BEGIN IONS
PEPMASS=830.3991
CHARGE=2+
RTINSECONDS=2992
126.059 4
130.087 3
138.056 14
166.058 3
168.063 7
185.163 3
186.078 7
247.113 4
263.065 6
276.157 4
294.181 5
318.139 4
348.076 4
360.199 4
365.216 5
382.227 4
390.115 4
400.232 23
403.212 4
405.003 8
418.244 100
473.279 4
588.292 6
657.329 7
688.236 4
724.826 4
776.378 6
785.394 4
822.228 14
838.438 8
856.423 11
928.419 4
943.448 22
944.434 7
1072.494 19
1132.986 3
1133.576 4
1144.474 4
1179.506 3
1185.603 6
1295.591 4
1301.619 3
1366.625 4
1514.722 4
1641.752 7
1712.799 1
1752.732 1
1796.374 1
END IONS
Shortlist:
  LVM[Oxidation]DLESAQYEAFK (prob. 80%)
  LVM[Oxidation]DLEASQYEAFK (prob. 20%)
Measured neutral mass: 1658.784 Da
Peak identities (first sequence): {"y_1-NH3": 130.087, "a_2": 185.163, "y_2": 294.181, "b_3": 360.199, "y_3": 365.216, "y_5": 657.329, "y_6": 785.394, "y_7": 856.423, "y_8": 943.448, "y_9": 1072.494, "b_11": 1295.591, "b_12": 1366.625}

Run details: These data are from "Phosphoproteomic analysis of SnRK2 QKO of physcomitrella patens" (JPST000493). The proteins underwent trypsin digestion. The spectra were recorded on TripleTOF 5600.